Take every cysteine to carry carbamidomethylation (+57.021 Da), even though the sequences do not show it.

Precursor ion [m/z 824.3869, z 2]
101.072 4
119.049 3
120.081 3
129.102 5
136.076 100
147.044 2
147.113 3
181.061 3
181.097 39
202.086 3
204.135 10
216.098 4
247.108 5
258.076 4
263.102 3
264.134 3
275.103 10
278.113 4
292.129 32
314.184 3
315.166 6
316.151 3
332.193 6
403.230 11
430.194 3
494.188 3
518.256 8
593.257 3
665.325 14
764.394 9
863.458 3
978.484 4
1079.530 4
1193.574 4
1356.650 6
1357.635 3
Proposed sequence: YQYNTDVVFDAQGK
How sure: near certain
Modified residues: none
Elemental formula: C74H106N18O25
Theoretical neutral mass: 1646.7577 Da
Precursor mass error: +1.0 ppm
Explained intensity: 80%
Backbone bonds with an ion: 12 of 13
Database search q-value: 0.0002
Source protein: Pantetheinase (VNN1, F6Z129)
Species: Equus caballus
Residues whose order the peaks leave open: Y1-Q2
What each peak is:
101.072 4 imm(Q)
119.049 3 unknown
120.081 3 imm(F)
129.102 5 y1-H2O+
136.076 100 imm(Y)
147.044 2 unknown
147.113 3 y1+
181.061 3 unknown
181.097 39 unknown
202.086 3 unknown
204.135 10 y2+
216.098 4 int. NT
247.108 5 unknown
258.076 4 unknown
263.102 3 int. FD
264.134 3 a2+
275.103 10 b2-NH3+
278.113 4 int. YN
292.129 32 b2+
314.184 3 y3-H2O+
315.166 6 y3-NH3+
316.151 3 int. TDV
332.193 6 y3+
403.230 11 y4+
430.194 3 int. NTDV
494.188 3 int. YNTD
518.256 8 y5+
593.257 3 unknown
665.325 14 y6+
764.394 9 y7+
863.458 3 y8+
978.484 4 y9+
1079.530 4 y10+
1193.574 4 y11+
1356.650 6 y12+
1357.635 3 unknown

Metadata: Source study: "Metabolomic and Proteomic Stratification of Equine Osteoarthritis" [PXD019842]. Biological source: Equus caballus. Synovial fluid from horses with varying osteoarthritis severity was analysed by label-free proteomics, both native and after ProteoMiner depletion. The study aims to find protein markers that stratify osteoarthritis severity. Sample conditions: material: synovial fluid; extract: ProteoMiner depleted. Protease used: trypsin. Measurements were performed with Q Exactive as the instrument.